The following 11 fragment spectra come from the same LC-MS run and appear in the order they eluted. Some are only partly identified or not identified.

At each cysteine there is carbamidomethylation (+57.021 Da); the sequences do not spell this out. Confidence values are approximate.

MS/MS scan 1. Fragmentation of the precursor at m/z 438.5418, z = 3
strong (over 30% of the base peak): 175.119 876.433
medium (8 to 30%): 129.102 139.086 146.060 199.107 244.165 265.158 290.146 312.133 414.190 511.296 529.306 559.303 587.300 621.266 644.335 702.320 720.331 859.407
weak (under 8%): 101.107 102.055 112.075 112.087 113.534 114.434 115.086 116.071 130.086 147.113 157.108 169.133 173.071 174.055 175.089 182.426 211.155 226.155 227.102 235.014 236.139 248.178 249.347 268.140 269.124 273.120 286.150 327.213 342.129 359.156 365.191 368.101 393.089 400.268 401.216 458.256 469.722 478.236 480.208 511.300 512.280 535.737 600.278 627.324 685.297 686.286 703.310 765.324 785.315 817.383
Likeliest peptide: unidentified
Some peaks fit a peptide that may have been co-isolated: RVAMEDR, 2+, precursor 438.72. Ions: 175.119 -> y1, 290.146 -> y2, 327.213 -> b3, 458.256 -> b4, 587.300 -> b5, 621.266 -> y5, 702.320 -> b6, 720.331 -> y6

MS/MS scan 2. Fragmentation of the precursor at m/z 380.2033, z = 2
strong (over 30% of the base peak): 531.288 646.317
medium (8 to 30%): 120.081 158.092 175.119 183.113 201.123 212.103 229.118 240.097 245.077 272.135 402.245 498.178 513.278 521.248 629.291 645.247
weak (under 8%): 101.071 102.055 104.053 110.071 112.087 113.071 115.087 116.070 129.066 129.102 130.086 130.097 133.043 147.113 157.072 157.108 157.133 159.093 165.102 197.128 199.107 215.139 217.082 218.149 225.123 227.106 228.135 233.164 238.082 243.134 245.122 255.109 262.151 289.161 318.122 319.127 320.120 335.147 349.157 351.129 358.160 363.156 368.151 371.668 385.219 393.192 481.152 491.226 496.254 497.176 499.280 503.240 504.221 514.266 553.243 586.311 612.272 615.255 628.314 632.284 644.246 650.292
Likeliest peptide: no confident match

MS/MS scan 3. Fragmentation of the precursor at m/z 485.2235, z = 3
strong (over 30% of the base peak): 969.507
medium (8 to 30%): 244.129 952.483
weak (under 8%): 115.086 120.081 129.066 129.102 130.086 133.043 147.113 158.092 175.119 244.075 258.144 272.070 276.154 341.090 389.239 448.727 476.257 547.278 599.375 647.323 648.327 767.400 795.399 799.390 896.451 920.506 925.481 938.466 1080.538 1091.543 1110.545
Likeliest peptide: no peptide assigned

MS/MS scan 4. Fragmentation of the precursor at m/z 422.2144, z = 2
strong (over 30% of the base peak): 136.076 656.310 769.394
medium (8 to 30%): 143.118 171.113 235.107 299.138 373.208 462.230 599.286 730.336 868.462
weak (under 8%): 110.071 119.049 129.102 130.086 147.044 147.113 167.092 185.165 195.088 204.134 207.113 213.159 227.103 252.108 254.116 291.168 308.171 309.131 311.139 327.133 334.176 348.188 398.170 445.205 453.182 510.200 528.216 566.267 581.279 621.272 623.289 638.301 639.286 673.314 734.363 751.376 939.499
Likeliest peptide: no peptide assigned

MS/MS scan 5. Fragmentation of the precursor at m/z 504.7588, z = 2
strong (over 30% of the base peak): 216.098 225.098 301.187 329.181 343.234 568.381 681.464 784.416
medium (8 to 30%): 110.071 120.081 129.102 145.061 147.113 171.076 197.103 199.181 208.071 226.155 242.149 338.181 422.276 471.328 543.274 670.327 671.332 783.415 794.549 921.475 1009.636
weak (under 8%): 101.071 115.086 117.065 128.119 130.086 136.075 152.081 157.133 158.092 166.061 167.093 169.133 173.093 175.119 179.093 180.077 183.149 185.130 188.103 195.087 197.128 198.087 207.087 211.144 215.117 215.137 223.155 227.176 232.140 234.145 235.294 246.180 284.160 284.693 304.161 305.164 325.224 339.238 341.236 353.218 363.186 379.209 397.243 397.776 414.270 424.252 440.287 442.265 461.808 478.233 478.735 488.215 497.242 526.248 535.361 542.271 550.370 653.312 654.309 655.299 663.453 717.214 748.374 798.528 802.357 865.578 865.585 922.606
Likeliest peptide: no peptide assigned

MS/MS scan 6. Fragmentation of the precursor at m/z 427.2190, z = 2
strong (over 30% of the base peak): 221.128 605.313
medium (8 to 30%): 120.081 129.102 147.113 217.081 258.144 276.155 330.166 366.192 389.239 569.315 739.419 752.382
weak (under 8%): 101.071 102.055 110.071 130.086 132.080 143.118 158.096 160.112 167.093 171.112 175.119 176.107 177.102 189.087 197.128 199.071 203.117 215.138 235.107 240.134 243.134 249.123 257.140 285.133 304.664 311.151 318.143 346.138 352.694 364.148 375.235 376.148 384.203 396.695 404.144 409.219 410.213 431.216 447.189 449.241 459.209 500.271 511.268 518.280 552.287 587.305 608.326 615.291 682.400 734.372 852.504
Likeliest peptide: TISEFEK (0.75)
Fragment ions: 102.055 -> imm. E, 120.081 -> imm. F, 129.102 -> y1-18, 130.086 -> y1-17, 147.113 -> y1, 197.128 -> b2-18, 215.138 -> b2, 258.144 -> y2-18, 276.155 -> y2, 311.151 -> y5-18^2, 330.166 -> int ISE, 346.138 -> int SEF-18, 364.148 -> int SEF, 431.216 -> b4, 734.372 -> y6-18, 752.382 -> y6

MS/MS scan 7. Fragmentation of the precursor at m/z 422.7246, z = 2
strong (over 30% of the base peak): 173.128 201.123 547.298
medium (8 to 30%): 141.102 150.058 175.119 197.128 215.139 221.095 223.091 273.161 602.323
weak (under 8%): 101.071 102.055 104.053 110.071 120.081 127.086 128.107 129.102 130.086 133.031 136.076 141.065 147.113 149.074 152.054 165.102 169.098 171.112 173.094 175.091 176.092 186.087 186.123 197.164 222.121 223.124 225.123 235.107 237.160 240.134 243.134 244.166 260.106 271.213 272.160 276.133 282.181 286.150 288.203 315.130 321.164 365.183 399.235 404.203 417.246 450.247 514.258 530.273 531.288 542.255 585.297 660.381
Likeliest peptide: not identified

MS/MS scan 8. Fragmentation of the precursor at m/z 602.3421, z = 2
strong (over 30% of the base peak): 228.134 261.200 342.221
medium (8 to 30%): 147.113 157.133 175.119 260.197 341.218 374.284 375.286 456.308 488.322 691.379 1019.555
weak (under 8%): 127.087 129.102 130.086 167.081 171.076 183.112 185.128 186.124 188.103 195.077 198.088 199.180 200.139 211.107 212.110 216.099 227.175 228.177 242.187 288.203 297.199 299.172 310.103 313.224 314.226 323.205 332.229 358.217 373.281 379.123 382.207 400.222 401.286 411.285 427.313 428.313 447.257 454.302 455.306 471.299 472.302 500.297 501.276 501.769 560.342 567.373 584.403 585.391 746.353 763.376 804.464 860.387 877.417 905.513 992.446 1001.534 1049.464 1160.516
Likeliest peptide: no peptide assigned

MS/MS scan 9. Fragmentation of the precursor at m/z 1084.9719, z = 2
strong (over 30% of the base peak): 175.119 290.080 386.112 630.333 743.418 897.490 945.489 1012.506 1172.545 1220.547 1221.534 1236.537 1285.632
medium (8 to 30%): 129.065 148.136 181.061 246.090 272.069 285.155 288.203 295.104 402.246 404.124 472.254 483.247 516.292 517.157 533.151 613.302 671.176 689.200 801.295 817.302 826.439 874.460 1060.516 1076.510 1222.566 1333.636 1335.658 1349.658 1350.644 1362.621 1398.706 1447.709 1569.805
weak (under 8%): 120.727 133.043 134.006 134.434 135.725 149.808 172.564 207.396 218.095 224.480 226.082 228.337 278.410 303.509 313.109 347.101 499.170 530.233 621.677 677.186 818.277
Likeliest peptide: not identified

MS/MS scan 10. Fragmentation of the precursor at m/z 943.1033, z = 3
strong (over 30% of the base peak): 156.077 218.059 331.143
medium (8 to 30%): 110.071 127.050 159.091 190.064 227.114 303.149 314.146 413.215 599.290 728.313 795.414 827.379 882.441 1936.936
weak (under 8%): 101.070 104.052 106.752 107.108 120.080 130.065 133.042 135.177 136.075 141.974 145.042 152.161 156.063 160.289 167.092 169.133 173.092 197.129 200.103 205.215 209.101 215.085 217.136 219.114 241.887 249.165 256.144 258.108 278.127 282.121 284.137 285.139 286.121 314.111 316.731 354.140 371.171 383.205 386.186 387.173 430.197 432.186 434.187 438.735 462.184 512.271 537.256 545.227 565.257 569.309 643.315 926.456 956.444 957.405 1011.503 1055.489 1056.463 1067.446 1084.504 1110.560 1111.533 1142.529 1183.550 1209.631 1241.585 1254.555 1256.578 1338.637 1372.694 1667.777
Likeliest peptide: no confident match

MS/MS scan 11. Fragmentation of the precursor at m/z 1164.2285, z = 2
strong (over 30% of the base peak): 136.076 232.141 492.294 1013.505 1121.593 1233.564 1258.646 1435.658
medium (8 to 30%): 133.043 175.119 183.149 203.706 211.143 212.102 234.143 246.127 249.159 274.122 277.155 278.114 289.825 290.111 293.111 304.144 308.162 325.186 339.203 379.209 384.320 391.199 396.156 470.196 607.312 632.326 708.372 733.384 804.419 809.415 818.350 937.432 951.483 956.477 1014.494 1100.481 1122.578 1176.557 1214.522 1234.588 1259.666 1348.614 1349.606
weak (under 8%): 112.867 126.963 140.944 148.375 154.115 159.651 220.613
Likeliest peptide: not identified
Some peaks fit a peptide that may have been co-isolated: YLNPLQTDAAENNVCDINSVHGLFATGTIEGR, 3+, precursor 1163.90. Ions: 175.119 -> y1, 232.141 -> y2, 277.155 -> b2, 391.199 -> b3, 733.384 -> y7, 804.419 -> y8, 951.483 -> y9, 1121.593 -> y11, 1258.646 -> y12

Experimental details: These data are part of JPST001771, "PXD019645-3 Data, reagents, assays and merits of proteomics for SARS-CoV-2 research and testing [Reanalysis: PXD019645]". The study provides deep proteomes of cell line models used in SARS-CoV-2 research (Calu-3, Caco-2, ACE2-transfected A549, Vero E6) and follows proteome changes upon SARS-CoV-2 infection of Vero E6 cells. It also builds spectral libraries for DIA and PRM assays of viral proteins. The sample: material: cells. Proteins were cut into peptides with trypsin. Recorded on Orbitrap Fusion Lumos.